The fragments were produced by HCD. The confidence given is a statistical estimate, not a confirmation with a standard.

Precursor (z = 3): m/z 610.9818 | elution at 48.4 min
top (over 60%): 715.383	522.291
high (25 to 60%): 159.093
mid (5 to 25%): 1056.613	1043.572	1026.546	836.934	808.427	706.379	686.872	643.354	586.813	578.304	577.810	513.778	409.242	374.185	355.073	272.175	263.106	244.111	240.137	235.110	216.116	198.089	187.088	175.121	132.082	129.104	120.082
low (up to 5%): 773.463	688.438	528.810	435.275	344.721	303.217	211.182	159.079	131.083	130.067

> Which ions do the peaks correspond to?
175.121: y1; 272.175: y2; 688.438: y5; 344.721: y5 2+; 409.242: y6 2+; 1043.572: y8; 522.291: y8 2+; 586.813: y9 2+; 643.354: y10 2+; 686.872: y11 2+; 715.383: y12 2+; 808.427: y13 2+; 836.934: y14 2+; 159.079: b2; 1026.546: y8-NH3; 513.778: y8-NH3 2+; 577.810: y9-H2O 2+; 578.304: y9-NH3 2+; 706.379: y12-H2O 2+; 198.089: b3-H2O; 131.083: a2; 216.116: int(GW-CO); 244.111: int(GW); 120.082: imm. F; 159.093: imm. W

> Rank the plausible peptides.
ASGWGSIEPEEFLRPR
Conf.: 0.99

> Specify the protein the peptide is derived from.
Kallikrein-2 (KLK2, P20151), residues 154 to 169.